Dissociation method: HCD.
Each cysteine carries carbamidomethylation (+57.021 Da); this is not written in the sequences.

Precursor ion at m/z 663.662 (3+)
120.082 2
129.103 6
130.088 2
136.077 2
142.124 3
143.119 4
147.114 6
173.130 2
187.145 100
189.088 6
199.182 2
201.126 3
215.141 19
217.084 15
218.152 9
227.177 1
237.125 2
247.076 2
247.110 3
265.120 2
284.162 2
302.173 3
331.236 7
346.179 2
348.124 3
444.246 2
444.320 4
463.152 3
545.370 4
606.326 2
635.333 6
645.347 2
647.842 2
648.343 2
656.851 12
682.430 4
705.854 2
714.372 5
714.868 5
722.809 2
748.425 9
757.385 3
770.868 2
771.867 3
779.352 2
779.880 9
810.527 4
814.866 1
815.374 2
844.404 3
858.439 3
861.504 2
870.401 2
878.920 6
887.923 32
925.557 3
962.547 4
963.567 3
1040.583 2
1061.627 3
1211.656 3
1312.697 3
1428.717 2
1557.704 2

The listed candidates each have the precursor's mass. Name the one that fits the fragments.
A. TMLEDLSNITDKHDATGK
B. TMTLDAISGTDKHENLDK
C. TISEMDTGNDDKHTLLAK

Chosen: C (TISEMDTGNDDKHTLLAK).

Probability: 0.99
Matched peaks: 187.145 [a2], 887.923 [y16²⁺], 215.141 [b2], 217.084 [SE internal], 656.851 [y12²⁺], 779.880 [y14²⁺], 218.152 [y2], 331.236 [y3], 147.114 [y1], 189.088 [SE-CO internal], 878.920 [y16-H2O²⁺], 129.103 [y1-H2O], 714.868 [y13²⁺+i], 714.372 [y13²⁺], 444.320 [y4], 545.370 [y5], 682.430 [y6], 810.527 [y7], 201.126 [y2-NH3], 302.173 [b3], 1211.656 [y11], 348.124 [SEM internal], 925.557 [y8], 1312.697 [y12], 844.404 [y15²⁺], 463.152 [SEMD internal], 606.326 [y11²⁺], 705.854 [y13-NH3²⁺], 247.076 [MD internal], 648.343 [y12-NH3²⁺], 284.162 [b3-H2O], 647.842 [y12-H2O²⁺], 199.182 [LL-CO internal], 1040.583 [y9], 722.809 [b13²⁺], 130.088 [y1-NH3], 227.177 [LL internal]